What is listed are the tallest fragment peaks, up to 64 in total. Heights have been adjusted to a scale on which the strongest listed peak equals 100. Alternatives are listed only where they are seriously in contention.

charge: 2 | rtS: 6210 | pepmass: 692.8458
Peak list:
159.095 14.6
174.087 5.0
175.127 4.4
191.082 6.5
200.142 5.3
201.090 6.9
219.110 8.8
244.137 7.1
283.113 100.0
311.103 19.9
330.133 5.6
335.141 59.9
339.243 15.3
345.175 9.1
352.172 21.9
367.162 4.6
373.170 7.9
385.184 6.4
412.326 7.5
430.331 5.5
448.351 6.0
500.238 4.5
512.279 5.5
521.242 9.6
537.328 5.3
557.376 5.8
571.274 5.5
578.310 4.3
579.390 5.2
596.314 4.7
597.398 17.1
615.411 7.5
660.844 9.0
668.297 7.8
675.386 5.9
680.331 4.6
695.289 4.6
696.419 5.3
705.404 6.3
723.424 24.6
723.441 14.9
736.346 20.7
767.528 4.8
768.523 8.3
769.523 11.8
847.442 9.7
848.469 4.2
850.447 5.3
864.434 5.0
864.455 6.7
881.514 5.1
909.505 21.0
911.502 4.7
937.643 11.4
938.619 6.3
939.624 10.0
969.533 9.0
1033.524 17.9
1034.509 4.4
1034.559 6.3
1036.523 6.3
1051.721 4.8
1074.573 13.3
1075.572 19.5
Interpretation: M(ox)YPLKPTWWF [0.95]
Mods: oxidation on M1; Calculated monoisotopic mass: 1383.6686 Da; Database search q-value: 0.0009; Source protein: Sodium/potassium-transporting ATPase subunit alpha-1 (Atp1a1, Q8VDN2); Precursor neutral mass: 1383.677 Da; Termini: one end was not made by the enzyme
Fragment assignments:
mz,ion
283.113,a2
352.172,y2
736.346,y5
311.103,b2
1033.524,b8
159.095,imm. W
1074.573,y8
847.442,b7
521.242,b4
660.844,p-CH4SO^2+
385.184,int. PTW
864.434,y6

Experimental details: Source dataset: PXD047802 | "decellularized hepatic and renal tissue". Derived from Mus musculus. The digest was prepared with trypsin. Note that the instrument was impact II.